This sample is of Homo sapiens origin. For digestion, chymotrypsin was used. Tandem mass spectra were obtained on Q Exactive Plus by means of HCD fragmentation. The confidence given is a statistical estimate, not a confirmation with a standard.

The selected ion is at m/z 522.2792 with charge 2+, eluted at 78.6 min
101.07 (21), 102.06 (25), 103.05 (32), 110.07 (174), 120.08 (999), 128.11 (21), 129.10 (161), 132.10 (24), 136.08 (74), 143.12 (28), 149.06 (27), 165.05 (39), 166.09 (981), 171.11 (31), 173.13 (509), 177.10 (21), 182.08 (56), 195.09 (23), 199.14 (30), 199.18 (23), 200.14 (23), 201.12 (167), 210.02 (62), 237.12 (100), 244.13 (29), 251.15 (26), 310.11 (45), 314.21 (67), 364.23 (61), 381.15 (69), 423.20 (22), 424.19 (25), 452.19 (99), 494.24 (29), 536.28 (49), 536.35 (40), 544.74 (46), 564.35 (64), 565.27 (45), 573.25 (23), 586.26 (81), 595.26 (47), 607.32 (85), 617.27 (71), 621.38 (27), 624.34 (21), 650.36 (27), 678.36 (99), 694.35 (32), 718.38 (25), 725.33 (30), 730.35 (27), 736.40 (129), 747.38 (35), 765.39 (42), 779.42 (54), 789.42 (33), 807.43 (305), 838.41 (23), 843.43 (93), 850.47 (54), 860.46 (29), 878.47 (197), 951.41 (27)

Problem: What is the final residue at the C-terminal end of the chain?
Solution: Phenylalanine (F)

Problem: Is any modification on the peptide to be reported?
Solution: Nope.

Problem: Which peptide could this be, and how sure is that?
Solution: SILLHGDAAF (almost certain)

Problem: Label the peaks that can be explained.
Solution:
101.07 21 ?
102.06 25 ?
103.05 32 ?
110.07 174 imm. H
120.08 999 imm. F
128.11 21 ?
129.10 161 ?
132.10 24 ?
136.08 74 ?
143.12 28 ?
149.06 27 ?
165.05 39 ?
166.09 981 y1
171.11 31 ?
173.13 509 a2
177.10 21 ?
182.08 56 ?
195.09 23 HG internal
199.14 30 ?
199.18 23 ?
200.14 23 ?
201.12 167 b2
210.02 62 ?
237.12 100 y2
244.13 29 ?
251.15 26 LH internal
310.11 45 HGD internal
314.21 67 b3
364.23 61 LLH internal
381.15 69 HGDA internal
423.20 22 LHGD internal
424.19 25 ?
452.19 99 ?
494.24 29 ?
536.28 49 ?
536.35 40 a5
544.74 46 ?
564.35 64 b5
565.27 45 ?
573.25 23 ?
586.26 81 ?
595.26 47 ?
607.32 85 ?
617.27 71 y6
621.38 27 b6
624.34 21 ?
650.36 27 ?
678.36 99 ?
694.35 32 ?
718.38 25 ?
725.33 30 ?
730.35 27 y7
736.40 129 b7
747.38 35 ?
765.39 42 ?
779.42 54 ?
789.42 33 b8-18
807.43 305 b8
838.41 23 ?
843.43 93 y8
850.47 54 a9
860.46 29 b9-18
878.47 197 b9
951.41 27 ?

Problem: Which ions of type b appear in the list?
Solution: b2, b3, b5, b6, b7, b8 and b9.

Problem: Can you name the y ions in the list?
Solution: y1, y2, y6, y7 and y8.

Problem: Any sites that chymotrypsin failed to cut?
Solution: The enzyme failed to cut after L3 and L4, giving a count of 2.